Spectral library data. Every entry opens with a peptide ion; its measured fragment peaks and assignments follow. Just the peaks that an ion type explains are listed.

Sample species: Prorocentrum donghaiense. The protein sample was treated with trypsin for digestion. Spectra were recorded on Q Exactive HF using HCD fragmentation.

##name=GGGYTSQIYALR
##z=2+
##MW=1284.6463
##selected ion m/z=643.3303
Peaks
101.071   7 imm. Q; 115.050   6 b2+; 136.075   100 imm. Y; 158.092   3 y1-NH3+; 172.071   10 b3+; 175.119   27 y1+; 193.096   19 internal GY-CO; 216.097   5 internal SQ;
221.090   4 internal GY; 237.122   4 internal YT-CO; 247.107   3 internal YT-H2O; 265.118   5 internal YT; 271.175   3 y2-NH3+; 288.203   8 y2+; 307.139   27 a4+; 322.137   4 internal GYT;
335.133   4 b4+; 359.240   16 y3+; 408.186   6 a5+; 418.170   4 b5-H2O+; 436.182   3 b5+; 522.303   28 y4+; 635.387   21 y5+; 746.418   3 y6-NH3+;
763.444   18 y6+; 832.470   2 y7-H2O+; 833.451   4 y7-NH3+; 850.475   42 y7+; 951.522   43 y8+
Estimated confidence: 99%

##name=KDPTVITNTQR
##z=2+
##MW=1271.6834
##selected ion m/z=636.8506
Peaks
101.071   4 imm. Q; 101.107   6 a1+; 112.087   4 imm. R-NH3; 158.092   6 y1-NH3+; 171.112   19 internal PT-CO; 175.119   48 y1+; 181.096   22 internal PT-H2O; 199.107   23 internal PT;
226.118   42 b2-H2O+; 227.102   6 b2-NH3+; 244.129   33 b2+; 280.165   12 internal PTV-H2O; 298.174   19 internal PTV; 314.132   4 internal DPT; 341.181   4 b3+; 518.267   12 y4+;
619.316   55 y5+; 732.397   62 y6+; 831.468   40 y7+; 932.514   25 y8+; 1029.565   100 y9+; 1144.584   24 y10+
Estimated confidence: 99%

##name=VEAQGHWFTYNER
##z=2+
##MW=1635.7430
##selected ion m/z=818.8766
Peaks
101.071   11 imm. Q; 110.071   31 imm. H; 120.081   30 imm. F; 136.076   29 imm. Y; 175.119   43 y1+; 201.123   39 a2+; 229.118   72 b2+; 300.154   18 b3+;
418.203   13 y3+; 581.266   18 y4+; 594.298   29 a6+; 622.292   26 b6+; 682.315   35 y5+; 704.826   13 y11++; 808.372   10 b7+; 829.382   72 y6+;
1015.462   100 y7+; 1152.519   24 y8+; 1209.542   45 y9+; 1408.628   10 y11+
Estimated confidence: 99%

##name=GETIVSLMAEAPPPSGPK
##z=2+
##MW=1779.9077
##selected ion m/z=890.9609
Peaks
129.102   24 y1-H2O+; 147.113   15 y1+; 270.108   18 b3-H2O+; 288.118   22 b3+; 373.210   11 a4+; 383.189   17 b4-H2O+; 401.200   11 b4+; 485.274   11 y5+;
582.325   27 y6+; 679.376   100 y7+; 750.414   18 y8+; 950.495   19 y10+; 1081.536   17 y11+; 1281.650   10 y13+
Estimated confidence: 99%

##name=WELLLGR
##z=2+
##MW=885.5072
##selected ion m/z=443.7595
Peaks
102.055   2 imm. E; 112.087   4 imm. R-NH3; 158.092   8 y1-NH3+; 159.091   100 imm. W; 175.118   25 y1+; 199.180   10 internal LL-CO; 215.114   9 y2-NH3+; 215.139   4 internal EL-CO;
227.175   12 internal LL; 232.140   13 y2+; 243.135   2 internal EL; 288.134   18 a2+; 316.128   23 b2+; 328.197   13 y3-NH3+; 345.223   26 y3+; 356.217   2 internal ELL;
429.214   4 b3+; 441.281   2 y4-NH3+; 458.307   43 y4+; 571.391   93 y5+; 682.424   23 y6-H2O+; 700.434   61 y6+
Estimated confidence: 99%